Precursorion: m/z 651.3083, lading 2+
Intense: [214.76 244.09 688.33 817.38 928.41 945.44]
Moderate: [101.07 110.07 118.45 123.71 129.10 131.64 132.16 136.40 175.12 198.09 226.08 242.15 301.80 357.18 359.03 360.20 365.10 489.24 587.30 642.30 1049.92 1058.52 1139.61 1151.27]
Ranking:
1. QDIQEAQEGQR (prob. 0.99)
Mods: none; Chemical formula: C51H84N18O22; Intensity explained: 62%; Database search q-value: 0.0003; Measured neutral mass: 1300.602 Da; Order taken from the database: Q1-D2, A6-Q7, G9-Q10
Assignments: 817.38 y7; 688.33 y6; 945.44 y8; 244.09 b2; 928.41 y8-NH3; 642.30 precursor-H2O++; 101.07 a1; 226.08 b2-H2O; 242.15 int. IQ; 360.20 y3; 489.24 y4; 1058.52 y9; 175.12 y1; 357.18 b3

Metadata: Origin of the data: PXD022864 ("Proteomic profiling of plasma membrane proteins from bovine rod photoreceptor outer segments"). The study's record names Bos taurus and Mus musculus. For digestion, trypsin was used. Instrument: Q Exactive HF, HCD.